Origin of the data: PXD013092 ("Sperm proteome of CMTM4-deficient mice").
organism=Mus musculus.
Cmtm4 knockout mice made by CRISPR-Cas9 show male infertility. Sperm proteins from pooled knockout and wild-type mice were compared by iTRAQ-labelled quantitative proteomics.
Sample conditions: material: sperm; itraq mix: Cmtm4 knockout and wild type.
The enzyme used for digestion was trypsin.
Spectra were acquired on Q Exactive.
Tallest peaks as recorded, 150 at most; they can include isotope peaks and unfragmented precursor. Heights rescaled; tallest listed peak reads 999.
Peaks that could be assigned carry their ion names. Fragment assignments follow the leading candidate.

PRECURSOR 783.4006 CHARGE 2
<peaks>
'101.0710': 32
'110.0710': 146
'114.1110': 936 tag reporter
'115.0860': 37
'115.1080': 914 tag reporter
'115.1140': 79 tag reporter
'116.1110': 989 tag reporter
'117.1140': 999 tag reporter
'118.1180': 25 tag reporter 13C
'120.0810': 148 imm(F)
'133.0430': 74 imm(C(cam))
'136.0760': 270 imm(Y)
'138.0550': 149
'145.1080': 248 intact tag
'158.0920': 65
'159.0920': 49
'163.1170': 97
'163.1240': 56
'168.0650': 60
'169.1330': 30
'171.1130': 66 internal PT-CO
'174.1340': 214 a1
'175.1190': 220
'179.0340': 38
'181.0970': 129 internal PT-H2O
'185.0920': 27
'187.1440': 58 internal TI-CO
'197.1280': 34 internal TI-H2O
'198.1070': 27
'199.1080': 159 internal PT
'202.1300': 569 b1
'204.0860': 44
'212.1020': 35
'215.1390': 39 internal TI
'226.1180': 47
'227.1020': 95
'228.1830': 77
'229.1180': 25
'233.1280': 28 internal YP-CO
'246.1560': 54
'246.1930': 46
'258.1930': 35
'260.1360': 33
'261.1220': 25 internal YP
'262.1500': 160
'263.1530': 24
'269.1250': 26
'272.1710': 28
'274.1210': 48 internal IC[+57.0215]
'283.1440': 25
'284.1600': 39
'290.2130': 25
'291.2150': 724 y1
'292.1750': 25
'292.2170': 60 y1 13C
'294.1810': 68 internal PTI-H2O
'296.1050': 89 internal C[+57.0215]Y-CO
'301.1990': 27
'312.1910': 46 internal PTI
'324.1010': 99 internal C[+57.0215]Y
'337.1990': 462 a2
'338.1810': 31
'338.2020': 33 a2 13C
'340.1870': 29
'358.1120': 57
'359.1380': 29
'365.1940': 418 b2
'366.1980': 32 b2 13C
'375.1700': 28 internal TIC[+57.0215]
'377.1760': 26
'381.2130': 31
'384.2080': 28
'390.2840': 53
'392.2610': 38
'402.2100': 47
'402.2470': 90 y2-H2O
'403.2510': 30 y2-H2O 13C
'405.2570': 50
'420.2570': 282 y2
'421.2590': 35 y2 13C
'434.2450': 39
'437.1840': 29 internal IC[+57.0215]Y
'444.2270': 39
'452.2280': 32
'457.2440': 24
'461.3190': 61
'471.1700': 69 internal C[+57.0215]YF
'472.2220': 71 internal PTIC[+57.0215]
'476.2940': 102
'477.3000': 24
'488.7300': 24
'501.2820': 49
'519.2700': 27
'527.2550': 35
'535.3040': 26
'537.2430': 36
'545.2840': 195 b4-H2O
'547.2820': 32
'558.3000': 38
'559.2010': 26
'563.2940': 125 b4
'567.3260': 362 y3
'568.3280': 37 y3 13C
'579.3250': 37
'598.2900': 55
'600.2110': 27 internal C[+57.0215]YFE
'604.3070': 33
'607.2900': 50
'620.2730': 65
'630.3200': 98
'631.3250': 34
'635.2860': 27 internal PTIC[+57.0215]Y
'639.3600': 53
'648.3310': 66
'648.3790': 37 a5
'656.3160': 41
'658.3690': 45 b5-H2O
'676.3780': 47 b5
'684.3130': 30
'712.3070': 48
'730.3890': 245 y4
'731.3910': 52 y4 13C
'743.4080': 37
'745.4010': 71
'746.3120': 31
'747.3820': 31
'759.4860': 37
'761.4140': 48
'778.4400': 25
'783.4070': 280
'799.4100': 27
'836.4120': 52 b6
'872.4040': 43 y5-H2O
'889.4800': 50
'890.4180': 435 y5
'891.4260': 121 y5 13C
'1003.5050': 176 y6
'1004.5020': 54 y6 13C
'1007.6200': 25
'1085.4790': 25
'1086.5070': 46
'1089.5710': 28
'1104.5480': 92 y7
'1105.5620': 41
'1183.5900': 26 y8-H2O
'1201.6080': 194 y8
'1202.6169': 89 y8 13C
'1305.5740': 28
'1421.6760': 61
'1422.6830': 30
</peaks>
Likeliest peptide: [+144.1021]-GYPTIC[+57.0215]YFEK[+144.1021] (99%)
Monoisotopic mass: 1564.7839 Da
Precursor error: +1.7 ppm
Explained intensity: 71%
Precursor neutral mass: 1564.787 Da